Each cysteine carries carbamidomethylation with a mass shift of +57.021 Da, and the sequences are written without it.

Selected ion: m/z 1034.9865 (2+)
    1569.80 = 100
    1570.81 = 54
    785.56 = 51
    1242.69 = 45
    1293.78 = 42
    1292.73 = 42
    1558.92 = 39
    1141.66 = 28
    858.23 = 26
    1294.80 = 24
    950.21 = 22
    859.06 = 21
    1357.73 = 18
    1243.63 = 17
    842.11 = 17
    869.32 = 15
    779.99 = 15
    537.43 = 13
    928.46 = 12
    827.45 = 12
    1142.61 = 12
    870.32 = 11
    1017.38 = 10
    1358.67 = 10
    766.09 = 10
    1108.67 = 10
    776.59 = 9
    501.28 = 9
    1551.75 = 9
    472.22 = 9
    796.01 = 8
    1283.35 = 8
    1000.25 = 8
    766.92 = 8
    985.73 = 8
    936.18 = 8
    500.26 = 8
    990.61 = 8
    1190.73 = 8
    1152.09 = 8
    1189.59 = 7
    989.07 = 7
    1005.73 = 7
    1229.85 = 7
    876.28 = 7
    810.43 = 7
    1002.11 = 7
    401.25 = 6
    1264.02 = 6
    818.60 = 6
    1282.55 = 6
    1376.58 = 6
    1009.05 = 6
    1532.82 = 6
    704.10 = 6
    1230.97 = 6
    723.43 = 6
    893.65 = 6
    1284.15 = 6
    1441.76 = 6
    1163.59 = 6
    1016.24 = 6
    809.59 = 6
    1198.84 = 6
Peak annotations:
* 537.43 = y4
* 723.43 = y6 +AD
* 1141.66 = y10
* 1242.69 = y11 +T
* 1357.73 = y12 +D
* 1569.80 = y14 +PD
* 785.56 = y14++
* 842.11 = y15++ +I
* 950.21 = y17++ +SE
* 985.73 = y18++ +A
* 500.26 = b5
* 827.45 = b8 +PDD
* 928.46 = b9 +T
* 1532.82 = b15
* 1551.75 = y14-H2O
* 776.59 = y14-H2O++
* 809.59 = b8-H2O
* 810.43 = b8-NH3
* 1142.61 = y10 isotope
* 1243.63 = y11 isotope
* 1358.67 = y12 isotope
* 1570.81 = y14 isotope
Peptide: VASEIPDDTPSSFADFSRK
How sure: high, 99%
Other possibilities: none close
Chemical formula: C90H137N23O33; Error: -8.0 ppm; Matched intensity: 50%; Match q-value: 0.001; Protein match: 38 kDa ribosome-associated protein (Rap38, Q6Y682); Location: 95-113; Taxon: Chlamydomonas reinhardtii; Precursor neutral mass: 2067.958 Da

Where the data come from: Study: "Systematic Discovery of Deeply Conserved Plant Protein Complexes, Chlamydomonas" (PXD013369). The sample comes from Chlamydomonas reinhardtii. Recorded for this sample: run type: fraction series; strain: UTEX 2337 (cell wall-less); material: whole cells; extract: nuclear extract (CelLytic PN kit); method: size exclusion fractionation (BioSep-SEC-s4000), Orbitrap Fusion; fraction: 34. Proteins were cut into peptides with trypsin. Expect fragment mass errors of up to 0.5 m/z.